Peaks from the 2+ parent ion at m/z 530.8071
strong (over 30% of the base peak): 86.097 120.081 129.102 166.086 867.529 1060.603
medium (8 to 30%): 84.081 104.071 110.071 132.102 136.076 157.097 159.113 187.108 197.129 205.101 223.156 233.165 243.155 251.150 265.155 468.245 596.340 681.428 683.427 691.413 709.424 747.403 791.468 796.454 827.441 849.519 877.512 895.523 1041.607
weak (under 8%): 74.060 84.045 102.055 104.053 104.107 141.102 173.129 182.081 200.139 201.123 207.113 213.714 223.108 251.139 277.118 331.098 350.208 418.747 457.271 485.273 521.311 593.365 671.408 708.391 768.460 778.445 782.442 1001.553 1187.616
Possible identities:
  [Gln->pyro-Glu]-QLKDKISVF: 99%
Mods: cyclisation to pyroglutamate on the N-terminus
Elemental formula: C50H81N11O14
Theoretical neutral mass: 1059.5964 Da
Precursor error: +3.0 ppm
Intensity explained: 65%
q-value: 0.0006
Measured neutral mass: 1059.600 Da
Residues whose order the peaks leave open: Q1-L2
Assignments: 84.05 is a1 | 84.08 is immonium K-NH3 | 86.10 is immonium L/I | 120.08 is immonium F | 159.11 is internal SV-CO | 166.09 is y1 | 173.13 is internal IS-CO | 187.11 is internal SV | 197.13 is a2 | 201.12 is internal IS | 207.11 is b2-H2O | 265.16 is y2 | 418.75 is y7^2 | 468.25 is b4 | 593.37 is y5 | 596.34 is b5 | 681.43 is a6 | 691.41 is b6-H2O | 708.39 is y6 | 709.42 is b6 | 768.46 is a7 | 778.45 is b7-H2O | 796.45 is b7 | 867.53 is a8 | 877.51 is b8-H2O | 895.52 is b8 | 1060.60 is prec

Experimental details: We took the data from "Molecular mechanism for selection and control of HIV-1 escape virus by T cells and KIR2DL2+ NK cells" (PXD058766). The study covers Homo sapiens and Human immunodeficiency virus 1. Digestion enzyme: none used. Mass spectrometer used: Q Exactive HF.